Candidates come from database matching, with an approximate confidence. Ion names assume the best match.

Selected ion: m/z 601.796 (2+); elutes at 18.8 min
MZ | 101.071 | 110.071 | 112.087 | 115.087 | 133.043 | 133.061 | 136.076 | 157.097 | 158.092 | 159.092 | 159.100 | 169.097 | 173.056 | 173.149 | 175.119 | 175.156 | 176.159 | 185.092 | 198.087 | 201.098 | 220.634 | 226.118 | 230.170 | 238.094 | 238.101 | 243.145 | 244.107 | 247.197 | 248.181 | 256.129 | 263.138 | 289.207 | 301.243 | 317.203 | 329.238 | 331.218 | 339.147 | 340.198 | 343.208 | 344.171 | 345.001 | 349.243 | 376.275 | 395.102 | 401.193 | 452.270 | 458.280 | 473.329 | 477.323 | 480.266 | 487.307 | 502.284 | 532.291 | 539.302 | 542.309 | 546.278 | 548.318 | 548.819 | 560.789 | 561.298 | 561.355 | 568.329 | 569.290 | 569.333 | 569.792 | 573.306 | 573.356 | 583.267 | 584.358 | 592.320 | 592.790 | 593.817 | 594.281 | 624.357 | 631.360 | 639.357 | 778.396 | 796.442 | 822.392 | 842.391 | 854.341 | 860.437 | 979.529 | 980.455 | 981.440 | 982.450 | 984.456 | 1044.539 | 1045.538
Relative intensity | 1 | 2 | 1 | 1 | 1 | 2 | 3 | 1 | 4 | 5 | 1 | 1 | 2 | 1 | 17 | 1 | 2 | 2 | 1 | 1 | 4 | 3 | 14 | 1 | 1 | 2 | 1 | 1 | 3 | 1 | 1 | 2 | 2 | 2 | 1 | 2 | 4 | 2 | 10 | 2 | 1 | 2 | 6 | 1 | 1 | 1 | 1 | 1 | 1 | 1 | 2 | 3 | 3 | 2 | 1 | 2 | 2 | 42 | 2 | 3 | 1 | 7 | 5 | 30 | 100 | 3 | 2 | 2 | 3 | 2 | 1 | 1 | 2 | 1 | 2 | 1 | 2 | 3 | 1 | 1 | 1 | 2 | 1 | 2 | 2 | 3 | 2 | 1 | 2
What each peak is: 175.119 = y1, 317.203 = b1, 480.266 = b2, 842.391 = b6, 158.092 = y1-NH3, 344.171 = y2-NH3, 401.193 = y3-NH3, 822.392 = y7-CH4SO, 778.396 = b6-CH4SO, 289.207 = a1, 452.270 = a2, 539.302 = a3, 569.792 = precursor-CH4SO(2+), 592.790 = precursor-H2O(2+), 112.087 = immonium R-NH3, 136.076 = immonium Y, 159.092 = immonium W, 230.170 = cleaved tag
Leading candidate: (tmt)-SYSM(ox)AGWR (good, 90%)
Bonds covered: 4 of 7; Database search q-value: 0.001; Source protein: Aminotransferase (DQK91_00465, A0A6P1ZKY0)

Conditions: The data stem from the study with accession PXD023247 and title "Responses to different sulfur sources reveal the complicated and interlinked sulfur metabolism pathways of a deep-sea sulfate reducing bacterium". The sample derives from Oceanidesulfovibrio marinus. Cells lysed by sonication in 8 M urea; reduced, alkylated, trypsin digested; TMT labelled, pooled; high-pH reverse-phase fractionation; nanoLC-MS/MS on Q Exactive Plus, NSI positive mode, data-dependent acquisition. The sample: run type: fraction series; strain: CS1; material: cells. Enzymatic digestion was performed using trypsin. The mass spectrometer used was Q Exactive Plus, with HCD as the fragmentation method.